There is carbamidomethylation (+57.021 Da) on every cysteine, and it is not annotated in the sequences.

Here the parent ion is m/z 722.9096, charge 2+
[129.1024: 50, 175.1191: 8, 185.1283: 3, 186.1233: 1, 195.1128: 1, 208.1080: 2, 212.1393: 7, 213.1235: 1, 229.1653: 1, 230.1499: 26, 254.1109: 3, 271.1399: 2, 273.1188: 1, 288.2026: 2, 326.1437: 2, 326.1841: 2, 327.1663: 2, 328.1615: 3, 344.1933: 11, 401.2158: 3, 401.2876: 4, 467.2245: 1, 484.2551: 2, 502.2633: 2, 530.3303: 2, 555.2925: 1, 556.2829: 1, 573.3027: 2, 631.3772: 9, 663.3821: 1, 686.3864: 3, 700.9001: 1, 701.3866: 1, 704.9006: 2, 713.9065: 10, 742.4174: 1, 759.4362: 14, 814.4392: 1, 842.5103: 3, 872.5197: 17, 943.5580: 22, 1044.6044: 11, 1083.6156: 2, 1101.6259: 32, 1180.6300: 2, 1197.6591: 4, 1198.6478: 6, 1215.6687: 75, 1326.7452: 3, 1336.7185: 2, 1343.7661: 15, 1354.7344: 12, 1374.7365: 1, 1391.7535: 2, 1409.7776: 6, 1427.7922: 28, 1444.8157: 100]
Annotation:
  175.1191 y1 +R
  288.2026 y2 +I
  401.2876 y3 +L
  530.3303 y4 +E
  631.3772 y5 +T
  759.4362 y6 +Q
  872.5197 y7 +L
  943.5580 y8 +A
  1044.6044 y9 +T
  1101.6259 y10 +G
  1215.6687 y11 +N
  1343.7661 y12 +K
  230.1499 b2 +TK
  344.1933 b3 +N
  401.2158 b4 +G
  502.2633 b5 +T
  573.3027 b6 +A
  686.3864 b7 +L
  814.4392 b8 +Q
  1083.6156 y10-H2O
  1197.6591 y11-H2O
  1198.6478 y11-NH3
  1326.7452 y12-NH3
  663.3821 y12-H2O 2+
  212.1393 b2-H2O
  213.1235 b2-NH3
  326.1841 b3-H2O
  327.1663 b3-NH3
  484.2551 b5-H2O
  555.2925 b6-H2O
  713.9065 parent-H2O 2+
  1444.8157 parent
  185.1283 int. AL
  273.1188 int. NGT
Candidate peptides:
  TKNGTALQTELIR, probability 99%
Theoretical neutral mass: 1443.8045 Da
Error: +0.1 ppm

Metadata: Sample source (organism): Arabidopsis thaliana. Proximity labeling (TurboID) was used to identify proteins near the glutaredoxin-like protein ROXY9/CEPD in Arabidopsis roots, to understand how CEPDs activate nitrogen starvation response genes through TGA1/TGA4 transcription factors. Roots from UBQ10:HA2-TurboID-ROXY9 lines (cepd quadruple mutant background) and a UBQ10:HA2-TurboID control line, grown under full-nutrition or full-to-low nitrogen transfer regimes, were biotin-labeled in 4 independent experiments. Conditions of this sample: strain: Col-0; material: root; treatment: biotin 150 µM, 1 h; extract: streptavidin pull-down of biotinylated proteins. Digest: trypsin. The experiment used Q Exactive HF as its mass spectrometer. Charge deconvolution was applied to those fragments whose charge was readable.